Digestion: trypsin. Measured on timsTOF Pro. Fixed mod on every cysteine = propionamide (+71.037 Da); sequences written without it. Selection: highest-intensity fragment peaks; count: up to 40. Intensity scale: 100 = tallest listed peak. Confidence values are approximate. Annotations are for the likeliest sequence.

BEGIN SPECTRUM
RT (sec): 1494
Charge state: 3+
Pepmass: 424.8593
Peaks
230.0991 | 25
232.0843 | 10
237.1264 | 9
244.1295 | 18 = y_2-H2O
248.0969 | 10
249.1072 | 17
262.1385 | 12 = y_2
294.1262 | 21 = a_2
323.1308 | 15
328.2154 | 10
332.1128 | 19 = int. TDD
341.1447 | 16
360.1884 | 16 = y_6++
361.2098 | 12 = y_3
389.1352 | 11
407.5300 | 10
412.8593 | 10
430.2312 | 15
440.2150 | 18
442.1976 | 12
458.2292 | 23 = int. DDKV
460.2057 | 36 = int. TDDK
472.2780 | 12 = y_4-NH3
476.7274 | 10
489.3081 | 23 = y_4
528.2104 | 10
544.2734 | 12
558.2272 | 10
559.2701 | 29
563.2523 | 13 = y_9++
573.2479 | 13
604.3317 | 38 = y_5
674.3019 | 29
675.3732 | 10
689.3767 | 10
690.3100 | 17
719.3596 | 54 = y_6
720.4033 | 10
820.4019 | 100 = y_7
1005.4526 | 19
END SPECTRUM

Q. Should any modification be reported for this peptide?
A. No modification to report.

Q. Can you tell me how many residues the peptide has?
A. It has 10 residues.

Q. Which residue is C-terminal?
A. K, lysine.

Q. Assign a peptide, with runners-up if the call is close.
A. FCMTDDKVDK
Confidence in the match: very strong, 99%

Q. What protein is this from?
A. Ankyrin-2 (ANK2, Q01484), residues 1347 to 1356; number of other genes with the same peptide: 1.

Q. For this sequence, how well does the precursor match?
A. +2.7 ppm, based on a calculated m/z of 424.8581.

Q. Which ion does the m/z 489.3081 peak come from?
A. What appears at m/z 489.3081 is y_4, namely the last 4 residues (KVDK), charge 1+.